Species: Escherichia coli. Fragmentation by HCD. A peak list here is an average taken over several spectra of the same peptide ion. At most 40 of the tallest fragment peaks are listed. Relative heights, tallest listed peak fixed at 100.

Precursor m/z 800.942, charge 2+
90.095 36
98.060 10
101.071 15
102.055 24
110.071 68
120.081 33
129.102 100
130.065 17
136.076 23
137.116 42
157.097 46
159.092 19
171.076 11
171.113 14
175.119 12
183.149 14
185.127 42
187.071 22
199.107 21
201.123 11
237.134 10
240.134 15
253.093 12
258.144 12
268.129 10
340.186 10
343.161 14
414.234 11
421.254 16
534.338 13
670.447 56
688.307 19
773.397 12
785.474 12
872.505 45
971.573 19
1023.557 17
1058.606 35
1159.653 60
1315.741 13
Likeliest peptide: GVEGVTSVSDK(+8.01)LHVR(+10.01) (99%)
PTMs: a heavy SILAC label on K11 and a heavy SILAC label on R15 | Molecular formula: C55[13C]12H115N15[15N]6O23 | Calculated mass: 1599.8699 Da | Protein match: Osmotically-inducible protein Y (osmY, P0AFH8) | Residues whose order the peaks leave open: G1-V2, H13-V14
Explained peaks: a2+ at 129.102; immonium H at 110.071; y10+ at 1159.653; y5+ at 670.447; b2+ at 157.097; y7+ at 872.505; y1+ at 185.127; y9+ at 1058.606; immonium E at 102.055; internal EG at 187.071; y8+ at 971.573; y3+ at 421.254; b4+ at 343.161; y12+ at 1315.741; y4+ at 534.338; y6+ at 785.474; a3+ at 258.144; internal VT at 201.123; internal HV at 237.134; b3-H2O+ at 268.129